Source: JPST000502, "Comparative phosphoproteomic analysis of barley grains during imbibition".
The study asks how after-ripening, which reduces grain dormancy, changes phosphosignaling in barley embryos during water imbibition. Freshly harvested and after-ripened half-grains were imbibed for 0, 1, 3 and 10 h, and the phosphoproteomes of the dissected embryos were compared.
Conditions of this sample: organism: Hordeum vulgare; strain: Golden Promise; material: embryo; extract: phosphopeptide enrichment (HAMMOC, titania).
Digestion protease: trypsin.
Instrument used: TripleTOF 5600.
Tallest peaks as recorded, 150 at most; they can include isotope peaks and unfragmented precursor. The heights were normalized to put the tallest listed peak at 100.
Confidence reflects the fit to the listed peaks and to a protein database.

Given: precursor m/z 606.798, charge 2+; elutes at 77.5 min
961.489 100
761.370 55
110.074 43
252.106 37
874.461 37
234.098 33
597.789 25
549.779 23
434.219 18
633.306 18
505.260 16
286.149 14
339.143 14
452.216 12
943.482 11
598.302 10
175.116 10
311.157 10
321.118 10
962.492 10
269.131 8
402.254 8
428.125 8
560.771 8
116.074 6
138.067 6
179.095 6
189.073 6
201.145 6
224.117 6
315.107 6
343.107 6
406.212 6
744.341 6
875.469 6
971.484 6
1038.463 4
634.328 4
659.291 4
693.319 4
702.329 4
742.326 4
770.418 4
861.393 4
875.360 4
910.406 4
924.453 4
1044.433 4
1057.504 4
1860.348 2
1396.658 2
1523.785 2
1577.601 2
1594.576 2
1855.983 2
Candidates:
1. GGHSLQQCVQR - 0.99
Elemental formula: C48H81N19O16S
Calculated monoisotopic mass: 1211.5829 Da
Intensity explained: 75%
Backbone bonds with an ion: 9 of 10
Neutral mass: 1211.581 Da
Assignments:
110.07 Imm-H
175.12 y1
224.12 a3
234.10 b3-H2O
252.11 b3
286.15 y2-NH3
339.14 b4
402.25 y3
434.22 b5-H2O
452.22 b5
505.26 y4
549.78 y9++
597.79 precursor-H2O++
633.31 y5
744.34 y6-NH3
761.37 y6
874.46 y7
875.47 y7 M+1
910.41 b9
943.48 y8-H2O
961.49 y8
962.49 y8 M+1
1038.46 b10